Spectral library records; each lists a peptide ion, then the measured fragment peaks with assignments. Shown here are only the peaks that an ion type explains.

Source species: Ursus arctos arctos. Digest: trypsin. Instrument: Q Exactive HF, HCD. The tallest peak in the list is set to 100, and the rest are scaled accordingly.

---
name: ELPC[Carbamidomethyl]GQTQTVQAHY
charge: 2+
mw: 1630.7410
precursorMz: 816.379
masses: [136.076,181.108,209.103,215.139,230.095,243.134,258.091,301.128,315.111,319.140,346.117,390.177,443.170,500.227,501.210,518.236,544.219,617.302,637.784,646.788,672.277,686.309,686.805,695.314,718.352,828.398,829.382,846.410,947.458,1058.492,1075.519,1132.538,1275.535,1292.569,1389.620]
heights: [5,4,10,46,32,8,58,6,14,52,9,20,32,12,10,23,7,14,5,6,10,16,19,100,29,5,11,14,37,6,7,50,4,23,23]
label: ["Y immonium","int. AH-CO","int. AH","a2","int. PC[Carbamidomethyl]-CO","b2","int. PC[Carbamidomethyl]","y2-H2O","int. PC[Carbamidomethyl]G","y2","int. C[Carbamidomethyl]GQ","y3","int. PC[Carbamidomethyl]GQ","y4-H2O","y4-NH3","y4","int. PC[Carbamidomethyl]GQT","y5","y11-H2O(2+)","y11(2+)","int. PC[Carbamidomethyl]GQTQ","y12-H2O(2+)","y12-NH3(2+)","y12(2+)","y6","y7-H2O","y7-NH3","y7","y8","y9-NH3","y9","y10","y11-NH3","y11","y12"]
Reliability: 99%

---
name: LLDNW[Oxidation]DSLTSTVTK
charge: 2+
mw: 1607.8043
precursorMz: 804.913
masses: [129.103,130.087,147.113,183.114,199.181,201.124,227.176,229.119,230.078,230.150,248.161,317.126,318.109,342.204,343.161,347.230,432.151,448.279,535.310,547.181,568.287,636.358,749.445,836.477,933.487,951.503,1153.579,1267.622,1365.629,1382.654]
heights: [19,8,19,10,100,39,34,29,5,6,47,9,12,21,7,17,15,18,38,6,7,54,25,52,7,61,21,18,16,43]
label: ["y1-H2O","y1-NH3","y1","int. SL-H2O","a2","int. SL","b2","int. LD","int. DN","y2-H2O","y2","int. NW[Oxidation]","int. W[Oxidation]D","b3","int. LDN","y3","int. DNW[Oxidation]","y4","y5","int. DNW[Oxidation]D","y10-H2O(2+)","y6","y7","y8","y9-H2O","y9","y10","y11","y12-NH3","y12"]
Reliability: 90%

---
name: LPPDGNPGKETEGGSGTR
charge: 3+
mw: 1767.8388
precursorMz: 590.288
masses: [175.119,183.149,186.123,195.112,211.144,213.087,259.139,270.108,283.176,384.149,477.241,481.205,520.240,534.263,552.592,579.279,588.286,645.307,663.307,673.817,731.332,764.354,770.853,771.349,779.858,828.391,875.386,893.397,1021.492,1078.507,1175.564]
heights: [10,43,5,4,17,10,5,5,9,23,7,17,10,46,67,5,33,7,23,25,15,36,9,13,100,17,8,43,7,6,49]
label: ["y1","a2","int. GK","int. PP","b2","int. PD","y2-NH3","int. PDG","int. PGK","int. PDGN","y5","int. PPDGN","y16(3+)","y6","y17(3+)","y12-H2O(2+)","y12(2+)","y13(2+)","y7","y14(2+)","y15(2+)","y8","y16-H2O(2+)","y16-NH3(2+)","y16(2+)","y17(2+)","y9-H2O","y9","y10","y11","y12"]
Reliability: 99%

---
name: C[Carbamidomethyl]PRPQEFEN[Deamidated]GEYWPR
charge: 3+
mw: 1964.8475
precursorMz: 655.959
masses: [136.076,159.092,175.120,249.124,254.163,255.146,272.173,277.118,302.099,320.156,375.671,384.678,397.164,414.193,511.250,611.310,621.316,639.304,740.354,750.357,751.323,768.348,807.381,887.422,903.420,904.393,905.384,915.418,922.409,1033.443,1044.468,1051.450,1198.512]
heights: [24,10,18,8,7,18,44,6,7,11,8,32,6,13,6,7,46,26,30,15,13,100,55,18,8,6,12,26,87,21,16,45,8]
label: ["Y immonium","W immonium","y1","int. EF-CO","y2-H2O","y2-NH3","y2","int. EF","int. EN[Deamidated]G","b5(2+)","b6-H2O(2+)","b6(2+)","b3-NH3","b3","b4","a5","y4","b5","a6","y5","b6-NH3","b6","y6","a7","y14(2+)","y7-H2O","y7-NH3","b7","y7","y8-H2O","b8","y8","y9"]
Reliability: 99%